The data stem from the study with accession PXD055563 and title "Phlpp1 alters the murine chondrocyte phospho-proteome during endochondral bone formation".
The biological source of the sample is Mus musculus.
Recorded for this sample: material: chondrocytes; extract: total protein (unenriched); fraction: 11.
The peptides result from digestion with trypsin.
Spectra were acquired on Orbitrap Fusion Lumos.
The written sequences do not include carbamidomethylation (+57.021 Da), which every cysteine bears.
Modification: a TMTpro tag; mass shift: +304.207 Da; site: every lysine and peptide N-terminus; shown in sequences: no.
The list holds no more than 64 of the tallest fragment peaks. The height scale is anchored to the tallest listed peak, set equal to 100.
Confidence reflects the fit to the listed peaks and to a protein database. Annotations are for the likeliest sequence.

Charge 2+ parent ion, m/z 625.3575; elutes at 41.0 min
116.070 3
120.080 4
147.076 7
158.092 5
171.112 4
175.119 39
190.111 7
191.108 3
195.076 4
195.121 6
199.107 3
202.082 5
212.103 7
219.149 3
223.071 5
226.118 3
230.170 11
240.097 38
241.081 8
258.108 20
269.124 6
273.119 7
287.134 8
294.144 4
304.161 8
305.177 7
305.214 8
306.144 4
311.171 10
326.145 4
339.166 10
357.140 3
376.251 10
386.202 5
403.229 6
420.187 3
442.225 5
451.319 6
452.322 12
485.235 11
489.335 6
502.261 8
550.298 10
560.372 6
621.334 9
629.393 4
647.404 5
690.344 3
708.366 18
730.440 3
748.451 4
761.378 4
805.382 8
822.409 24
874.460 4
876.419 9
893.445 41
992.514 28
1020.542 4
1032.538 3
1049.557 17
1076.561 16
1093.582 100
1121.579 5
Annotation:
175.119  y1 +R
304.161  y2 +E
502.261  y4 +PT
690.344  y6 +ST
761.378  y7 +A
874.460  y8 +I
376.251  b1 +A
489.335  b2 +I
560.372  b3 +A
647.404  b4 +S
748.451  b5 +T
158.092  y1-NH3
287.134  y2-NH3
485.235  y4-NH3
629.393  b4-H2O
730.440  b5-H2O
305.214  tag ion
Proposed peptide: AIASTPTER, confident
PTMs: only the fixed ones
Elemental formula: C47[13C]7H93N13[15N]2O18
Precursor error: +0.5 ppm
Intensity explained: 21%
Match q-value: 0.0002
Protein: Integrin alpha-2 (Itga2, Q62469)
Residues: 328-336
Order not shown by the fragments: P6-T7